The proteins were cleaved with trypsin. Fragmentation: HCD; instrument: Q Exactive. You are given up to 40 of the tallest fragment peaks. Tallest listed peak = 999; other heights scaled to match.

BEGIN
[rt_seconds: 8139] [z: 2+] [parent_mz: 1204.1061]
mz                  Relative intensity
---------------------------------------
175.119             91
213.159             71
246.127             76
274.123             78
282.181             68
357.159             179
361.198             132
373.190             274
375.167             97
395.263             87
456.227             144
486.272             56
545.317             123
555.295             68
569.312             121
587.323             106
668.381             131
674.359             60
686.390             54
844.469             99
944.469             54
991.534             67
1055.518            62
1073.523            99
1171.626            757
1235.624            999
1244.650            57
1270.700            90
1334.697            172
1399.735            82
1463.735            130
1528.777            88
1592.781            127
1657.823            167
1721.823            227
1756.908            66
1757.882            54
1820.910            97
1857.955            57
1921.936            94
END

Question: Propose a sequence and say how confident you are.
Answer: LVC(+57.02)LTVEEEVPM(+15.99)FGLEAIWR (confident)

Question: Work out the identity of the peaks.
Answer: y1 at 175.119, y2 at 361.198, y4 at 545.317, y5 at 674.359, y7 at 844.469, y8 at 991.534, y10 at 1235.624, y11 at 1334.697, y12 at 1463.735, y13 at 1592.781, y14 at 1721.823, y15 at 1820.910, y16 at 1921.936, b2 at 213.159, b3 at 373.190, b4 at 486.272, b5 at 587.323, b6 at 686.390, b8 at 944.469, b9 at 1073.523, y10-CH4SO at 1171.626, y11-CH4SO at 1270.700, y12-CH4SO at 1399.735, y13-CH4SO at 1528.777, y14-CH4SO at 1657.823, b5-H2O at 569.312, b6-H2O at 668.381, b9-H2O at 1055.518, int C(+57.02)L-CO at 246.127, int C(+57.02)L at 274.123, int C(+57.02)LT-H2O at 357.159, int C(+57.02)LT at 375.167

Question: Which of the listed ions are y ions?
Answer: y1, y2, y4, y5, y7, y8, y10, y11, y12, y13, y14, y15 and y16.